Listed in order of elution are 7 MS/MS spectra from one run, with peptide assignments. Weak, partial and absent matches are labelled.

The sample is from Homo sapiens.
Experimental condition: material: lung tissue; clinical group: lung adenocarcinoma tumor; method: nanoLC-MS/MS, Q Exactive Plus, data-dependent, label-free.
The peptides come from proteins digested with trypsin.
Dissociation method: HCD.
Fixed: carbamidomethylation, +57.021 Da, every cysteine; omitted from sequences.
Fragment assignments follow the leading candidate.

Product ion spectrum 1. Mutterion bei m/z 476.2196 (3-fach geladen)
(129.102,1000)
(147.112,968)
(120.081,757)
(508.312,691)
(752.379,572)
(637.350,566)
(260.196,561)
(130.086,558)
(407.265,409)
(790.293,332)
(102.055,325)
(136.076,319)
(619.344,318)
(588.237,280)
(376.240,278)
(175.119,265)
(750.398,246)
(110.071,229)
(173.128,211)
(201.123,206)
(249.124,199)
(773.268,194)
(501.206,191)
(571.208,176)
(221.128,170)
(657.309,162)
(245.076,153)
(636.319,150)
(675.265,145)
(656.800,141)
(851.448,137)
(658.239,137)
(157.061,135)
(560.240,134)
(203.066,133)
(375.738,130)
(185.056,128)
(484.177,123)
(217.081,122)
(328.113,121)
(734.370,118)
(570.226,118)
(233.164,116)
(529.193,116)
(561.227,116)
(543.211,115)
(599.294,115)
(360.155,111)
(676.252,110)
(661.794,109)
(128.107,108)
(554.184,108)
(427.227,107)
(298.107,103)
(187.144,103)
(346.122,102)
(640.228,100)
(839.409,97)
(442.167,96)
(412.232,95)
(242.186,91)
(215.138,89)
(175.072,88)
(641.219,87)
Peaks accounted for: 147.112 y1 +K; 260.196 y2 +L; 407.265 y3 +F; 508.312 y4 +T; 637.350 y5 +E; 752.379 y6 +D; 839.409 y7 +S; 599.294 y10^2 +RN[Deamidated]S; 656.800 y11^2 +D; 501.206 b4; 588.237 b5 +S; 675.265 b6 +S; 790.293 b7 +D; 129.102 y1-H2O; 130.086 y1-NH3; 242.186 y2-H2O; 619.344 y5-H2O; 734.370 y6-H2O; 484.177 b4-NH3; 570.226 b5-H2O; 571.208 b5-NH3; 658.239 b6-NH3; 773.268 b7-NH3; 560.240 a5; 157.061 internal SS-H2O; 175.072 internal SS; 185.056 internal N[Deamidated]S-H2O; 203.066 internal N[Deamidated]S; 217.081 internal DE-CO; 221.128 internal TF-CO; 245.076 internal DE; 249.124 internal TF; 328.113 internal DET-H2O; 346.122 internal DET; 102.055 immonium E; 120.081 immonium F
Matches:
- NDRN[Deamidated]SSDETFLK, 98%
Precursor error: -0.2 ppm; From protein: Transmembrane glycoprotein NMB (GPNMB, Q14956); Species: Homo sapiens

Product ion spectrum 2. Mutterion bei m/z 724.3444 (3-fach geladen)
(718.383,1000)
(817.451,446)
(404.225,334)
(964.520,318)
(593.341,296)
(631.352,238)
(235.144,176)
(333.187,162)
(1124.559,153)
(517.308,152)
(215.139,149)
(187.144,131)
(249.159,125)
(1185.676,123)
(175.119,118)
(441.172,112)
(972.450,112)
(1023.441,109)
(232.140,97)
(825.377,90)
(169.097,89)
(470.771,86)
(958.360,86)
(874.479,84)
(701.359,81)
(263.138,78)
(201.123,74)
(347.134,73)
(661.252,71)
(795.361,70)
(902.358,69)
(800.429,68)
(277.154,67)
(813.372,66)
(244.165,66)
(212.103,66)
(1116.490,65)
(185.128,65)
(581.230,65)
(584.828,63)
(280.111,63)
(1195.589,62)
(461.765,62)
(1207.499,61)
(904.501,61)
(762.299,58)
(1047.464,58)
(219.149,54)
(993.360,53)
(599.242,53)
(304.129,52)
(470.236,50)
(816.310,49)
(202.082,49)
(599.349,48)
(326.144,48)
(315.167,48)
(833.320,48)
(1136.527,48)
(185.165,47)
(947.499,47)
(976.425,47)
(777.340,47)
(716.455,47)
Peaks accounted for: 175.119 y1 +R; 232.140 y2 +G; 333.187 y3 +T; 404.225 y4 +A; 517.308 y5 +L; 631.352 y6 +N; 718.383 y7 +S; 817.451 y8 +V; 964.520 y9 +F; 1124.559 y10 +C; 1195.589 y11 +A; 215.139 b2 +IT; 813.372 b8; 1047.464 b10 +YA; 1207.499 b11 +C; 701.359 y7-NH3; 800.429 y8-NH3; 947.499 y9-NH3; 795.361 b8-H2O; 187.144 a2; 185.128 internal LA; 202.082 internal SN; 212.103 internal PN; 315.167 internal SNL; 326.144 internal PNN; 441.172 internal PNNN[Deamidated]; 599.242 internal PNNN[Deamidated]GT
Matches:
- ITPNNN[Deamidated]GTYACFVSNLATGR, 70%
- ITPNN[Deamidated]NGTYACFVSNLATGR, 15%
- ITPN[Deamidated]NNGTYACFVSNLATGR, 15%
From protein: Cell adhesion molecule CEACAM5 (CEACAM5, P06731); Species: Homo sapiens

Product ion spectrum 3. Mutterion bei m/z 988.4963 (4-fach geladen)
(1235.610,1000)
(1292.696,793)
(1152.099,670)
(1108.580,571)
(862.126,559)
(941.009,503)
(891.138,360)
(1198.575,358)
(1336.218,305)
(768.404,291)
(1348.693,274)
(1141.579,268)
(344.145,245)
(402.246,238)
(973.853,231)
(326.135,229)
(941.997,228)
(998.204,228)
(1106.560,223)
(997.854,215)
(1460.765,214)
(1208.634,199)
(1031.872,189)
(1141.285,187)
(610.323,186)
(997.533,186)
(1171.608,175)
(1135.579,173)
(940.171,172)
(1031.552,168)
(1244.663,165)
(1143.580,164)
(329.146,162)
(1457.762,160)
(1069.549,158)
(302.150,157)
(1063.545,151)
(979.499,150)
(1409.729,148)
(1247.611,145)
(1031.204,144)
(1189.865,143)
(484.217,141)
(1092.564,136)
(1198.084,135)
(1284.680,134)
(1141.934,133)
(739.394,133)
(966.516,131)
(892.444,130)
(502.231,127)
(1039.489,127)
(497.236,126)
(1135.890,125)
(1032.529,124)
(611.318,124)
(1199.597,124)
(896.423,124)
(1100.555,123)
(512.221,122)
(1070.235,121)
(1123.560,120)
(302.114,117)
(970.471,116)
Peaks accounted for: 402.246 y3 +LNR; 941.009 y17^2; 1108.580 y20^2 +PTH; 739.394 y20^3; 1152.099 y21^2 +S; 768.404 y21^3; 1208.634 y22^2 +I; 1292.696 y24^2 +PA; 862.126 y24^3; 1336.218 y25^2 +S; 891.138 y25^3; 1409.729 y26^2 +F; 940.171 y26^3; 973.853 y27^3 +T; 997.533 y28^3 +A; 1031.204 y29^3 +T; 344.145 b3 +EVD; 1143.580 y21-NH3^2; 326.135 b3-H2O; 512.221 b4-H2O; 302.114 internal DW
Matches:
- EVDWSQNTATFSPAISPTHPGEGLVLRPLCTADLNR selected as M+1, 85%
From protein: Glucosamine 6-phosphate N-acetyltransferase (GNPNAT1, Q96EK6); Species: Homo sapiens

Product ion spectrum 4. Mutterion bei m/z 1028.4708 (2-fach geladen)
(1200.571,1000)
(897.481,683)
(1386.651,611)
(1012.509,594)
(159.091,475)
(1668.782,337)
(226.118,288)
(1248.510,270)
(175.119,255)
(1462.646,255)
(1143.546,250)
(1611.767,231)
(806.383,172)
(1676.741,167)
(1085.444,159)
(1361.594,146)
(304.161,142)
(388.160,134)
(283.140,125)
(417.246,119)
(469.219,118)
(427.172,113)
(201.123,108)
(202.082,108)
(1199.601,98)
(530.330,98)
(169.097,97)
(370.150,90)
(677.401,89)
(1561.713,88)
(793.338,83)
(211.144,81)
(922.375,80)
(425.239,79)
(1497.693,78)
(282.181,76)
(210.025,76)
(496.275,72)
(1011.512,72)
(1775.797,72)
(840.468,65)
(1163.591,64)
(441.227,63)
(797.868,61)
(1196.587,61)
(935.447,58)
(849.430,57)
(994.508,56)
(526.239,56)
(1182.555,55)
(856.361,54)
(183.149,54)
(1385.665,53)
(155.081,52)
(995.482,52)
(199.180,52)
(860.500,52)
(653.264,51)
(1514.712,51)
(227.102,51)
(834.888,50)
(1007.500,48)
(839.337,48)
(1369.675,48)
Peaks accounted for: 175.119 y1 +R; 304.161 y2 +E; 417.246 y3 +I; 530.330 y4 +L; 677.401 y5 +F; 840.468 y6 +Y; 897.481 y7 +G; 1012.509 y8 +N[Deamidated]; 1143.546 y9 +M; 1200.571 y10 +G; 1386.651 y11 +W; 1514.712 y12 +Q; 1611.767 y13 +P; 806.383 y13^2; 1668.782 y14 +G; 834.888 y14^2; 202.082 b2 +NS; 388.160 b3 +W; 994.508 y8-H2O; 995.482 y8-NH3; 1182.555 y10-H2O; 1497.693 y12-NH3; 797.868 y13-NH3^2; 370.150 b3-H2O; 427.172 b4-H2O; 653.264 b6-NH3; 839.337 b7-NH3; 155.081 internal GP; 226.118 internal PQ; 283.140 internal GPQ; 469.219 internal WGPQ; 159.091 immonium W
Matches:
- NSWGPQWGMN[Deamidated]GYFLIER, 99%
Precursor error: -1.9 ppm; From protein: Pro-cathepsin H (CTSH, P09668); Species: Homo sapiens

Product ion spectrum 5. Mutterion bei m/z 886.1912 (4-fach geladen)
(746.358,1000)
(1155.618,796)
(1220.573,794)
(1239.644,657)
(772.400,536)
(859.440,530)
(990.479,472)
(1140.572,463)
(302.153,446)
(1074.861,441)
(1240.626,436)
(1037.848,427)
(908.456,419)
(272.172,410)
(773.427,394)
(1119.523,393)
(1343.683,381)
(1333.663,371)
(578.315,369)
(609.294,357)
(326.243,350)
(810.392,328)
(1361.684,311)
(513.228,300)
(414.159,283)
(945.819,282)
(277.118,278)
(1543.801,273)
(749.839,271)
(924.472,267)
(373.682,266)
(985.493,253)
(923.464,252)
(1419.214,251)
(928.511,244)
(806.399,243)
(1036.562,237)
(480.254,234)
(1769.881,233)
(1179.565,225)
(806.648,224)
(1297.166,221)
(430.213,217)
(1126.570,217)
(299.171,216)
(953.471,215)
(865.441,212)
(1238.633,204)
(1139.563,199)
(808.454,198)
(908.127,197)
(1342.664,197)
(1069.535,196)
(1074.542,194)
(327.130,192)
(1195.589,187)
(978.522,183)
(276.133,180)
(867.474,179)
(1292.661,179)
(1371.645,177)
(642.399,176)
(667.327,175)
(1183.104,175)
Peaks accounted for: 480.254 y4; 609.294 y5 +E; 746.358 y6 +H; 373.682 y6^2; 859.440 y7 +I; 990.479 y8 +M; 1119.523 y9 +E; 1220.573 y10 +T; 1333.663 y11 +L; 667.327 y11^2; 1543.801 y13 +PL; 772.400 y13^2; 1769.881 y15 +PE; 1069.535 y18^2 +RPD; 1183.104 y20^2 +NL; 1239.644 y21^2 +L; 1297.166 y22^2 +D; 1361.684 y23^2 +E; 908.127 y23^3; 945.819 y24^3 +L; 1037.848 y26^3 +FE; 302.153 b3 +MAV; 430.213 b4 +Q; 276.133 internal QF; 277.118 internal FE; 299.171 internal AVQ; 908.456 y23^3 M+1
Matches:
- MAVQFELEDLNLRPDPEPLLTEMIHEAAYR selected as M+1, 90%
From protein: Mitochondrial-processing peptidase subunit alpha (PMPCA, Q10713); Species: Homo sapiens

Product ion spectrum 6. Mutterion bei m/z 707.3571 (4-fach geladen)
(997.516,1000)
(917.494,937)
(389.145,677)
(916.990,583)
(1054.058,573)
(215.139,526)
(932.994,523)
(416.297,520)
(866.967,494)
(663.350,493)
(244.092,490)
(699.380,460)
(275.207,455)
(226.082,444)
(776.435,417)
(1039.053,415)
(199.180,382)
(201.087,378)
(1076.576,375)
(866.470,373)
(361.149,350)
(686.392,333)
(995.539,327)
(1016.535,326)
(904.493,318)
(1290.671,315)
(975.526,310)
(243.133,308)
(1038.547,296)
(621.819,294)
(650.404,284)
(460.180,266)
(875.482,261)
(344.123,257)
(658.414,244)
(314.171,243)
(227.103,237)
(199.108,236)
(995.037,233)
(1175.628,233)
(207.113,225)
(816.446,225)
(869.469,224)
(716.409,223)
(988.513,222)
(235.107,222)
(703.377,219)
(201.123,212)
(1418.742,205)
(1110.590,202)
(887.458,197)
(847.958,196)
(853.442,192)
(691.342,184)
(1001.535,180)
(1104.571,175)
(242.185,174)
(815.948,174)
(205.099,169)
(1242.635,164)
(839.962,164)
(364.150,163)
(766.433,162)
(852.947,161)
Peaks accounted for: 275.207 y2 +KK; 663.350 y5 +CID; 776.435 y6 +I; 904.493 y7 +Q; 975.526 y8 +A; 1076.576 y9 +T; 1290.671 y11 +N[Deamidated]V; 766.433 y13^2 +LK; 839.962 y14^2 +F; 875.482 y15^2 +A; 932.994 y16^2 +D; 997.516 y17^2 +E; 1054.058 y18^2 +L; 1110.590 y19^2 +L; 244.092 b2 +EN; 887.458 y7-NH3; 866.470 y15-H2O^2; 866.967 y15-NH3^2; 988.513 y17-H2O^2; 226.082 b2-H2O; 389.145 b3-H2O; 460.180 b4-H2O; 201.087 internal AE; 201.123 internal VT; 207.113 internal YA-CO; 215.139 internal EL-CO; 235.107 internal YA; 242.185 internal LK; 243.133 internal EL; 314.171 internal AEL; 364.150 internal YAE
Matches:
- ENYAELLEDAFLKN[Deamidated]VTAQICIDKK, 90%
Precursor error: -5.8 ppm; From protein: Collagen alpha-1(VI) chain (COL6A1, P12109); Species: Homo sapiens

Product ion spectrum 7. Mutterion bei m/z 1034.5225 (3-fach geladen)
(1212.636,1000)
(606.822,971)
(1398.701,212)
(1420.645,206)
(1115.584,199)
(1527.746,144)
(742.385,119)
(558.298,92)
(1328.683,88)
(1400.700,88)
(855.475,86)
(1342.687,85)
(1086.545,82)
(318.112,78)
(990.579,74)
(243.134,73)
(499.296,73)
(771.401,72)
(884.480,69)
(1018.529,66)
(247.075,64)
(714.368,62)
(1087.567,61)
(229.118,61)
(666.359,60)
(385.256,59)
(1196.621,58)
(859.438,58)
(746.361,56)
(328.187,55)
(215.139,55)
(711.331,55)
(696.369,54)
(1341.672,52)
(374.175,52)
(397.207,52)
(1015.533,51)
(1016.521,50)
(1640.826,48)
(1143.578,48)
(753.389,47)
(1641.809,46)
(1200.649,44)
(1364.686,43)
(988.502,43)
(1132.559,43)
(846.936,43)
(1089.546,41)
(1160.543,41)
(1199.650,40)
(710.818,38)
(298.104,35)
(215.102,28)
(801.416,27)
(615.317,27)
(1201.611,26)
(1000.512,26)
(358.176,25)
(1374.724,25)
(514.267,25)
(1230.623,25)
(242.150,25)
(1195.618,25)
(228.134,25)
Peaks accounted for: 385.256 y3 +PLR; 499.296 y4 +N; 742.385 y6 +NE; 855.475 y7 +L; 1018.529 y8 +Y; 1115.584 y9 +P; 558.298 y9^2; 1212.636 y10 +P; 606.822 y10^2; 1341.672 y11 +E; 1398.701 y12 +G; 1527.746 y13 +E; 215.102 b2 +VD; 328.187 b3 +I; 514.267 b4 +W; 771.401 b7 +SLG; 884.480 b8 +I; 1015.533 b9 +M; 1199.650 b11 +AI; 1328.683 b12 +E; 1000.512 y8-H2O; 1195.618 y10-NH3; 696.369 b6-H2O; 753.389 b7-H2O; 215.139 internal IE-CO; 228.134 internal LN; 229.118 internal DI; 243.134 internal IE; 358.176 internal PPY; 1200.649 b11 M+1; 1342.687 y11 M+1
Matches:
- VDIWSLGIMAIEM[Oxidation]VEGEPPYLNENPLR, 90%
Precursor error: +6.7 ppm